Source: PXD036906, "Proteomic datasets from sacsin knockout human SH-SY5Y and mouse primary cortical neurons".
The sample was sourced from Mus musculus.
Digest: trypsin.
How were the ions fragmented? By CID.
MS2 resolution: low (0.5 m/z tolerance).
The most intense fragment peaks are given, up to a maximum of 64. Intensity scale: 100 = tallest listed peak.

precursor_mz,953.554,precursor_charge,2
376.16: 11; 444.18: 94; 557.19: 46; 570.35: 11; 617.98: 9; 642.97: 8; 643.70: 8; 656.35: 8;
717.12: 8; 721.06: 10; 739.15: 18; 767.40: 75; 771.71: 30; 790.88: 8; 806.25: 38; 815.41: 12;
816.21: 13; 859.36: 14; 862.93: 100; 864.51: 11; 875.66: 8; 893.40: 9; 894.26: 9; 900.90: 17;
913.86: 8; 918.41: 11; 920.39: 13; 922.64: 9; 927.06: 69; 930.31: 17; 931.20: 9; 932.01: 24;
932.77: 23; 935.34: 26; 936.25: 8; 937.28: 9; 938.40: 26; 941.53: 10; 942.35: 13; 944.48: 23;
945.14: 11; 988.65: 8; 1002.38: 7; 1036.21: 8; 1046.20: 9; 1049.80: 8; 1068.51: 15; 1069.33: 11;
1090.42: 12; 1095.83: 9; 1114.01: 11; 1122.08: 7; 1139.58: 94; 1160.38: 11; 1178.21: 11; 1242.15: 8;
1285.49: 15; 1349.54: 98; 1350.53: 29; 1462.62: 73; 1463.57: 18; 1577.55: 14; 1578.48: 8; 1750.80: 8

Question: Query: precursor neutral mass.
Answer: 1905.093 Da, obtained as 2 × (m/z − 1.00728).

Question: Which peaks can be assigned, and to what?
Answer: 717.12: y6, 816.21: y7 +V, 1139.58: y10 +PPE, 570.35: y10++, 1349.54: y12 +PL, 1462.62: y13 +L, 1577.55: y14 +D, 444.18: b2 +[+229.1629]-VD, 557.19: b3 +L, 767.40: b5 +PL, 864.51: b6 +P, 1090.42: b8 +PE, 944.48: precursor-H2O++, 1350.53: y12 isotope, 1463.57: y13 isotope, 1578.48: y14 isotope

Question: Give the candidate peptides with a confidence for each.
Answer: {"[+229.1629]-VDLPLPPEVWTAALR": 0.99}

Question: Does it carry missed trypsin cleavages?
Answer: No.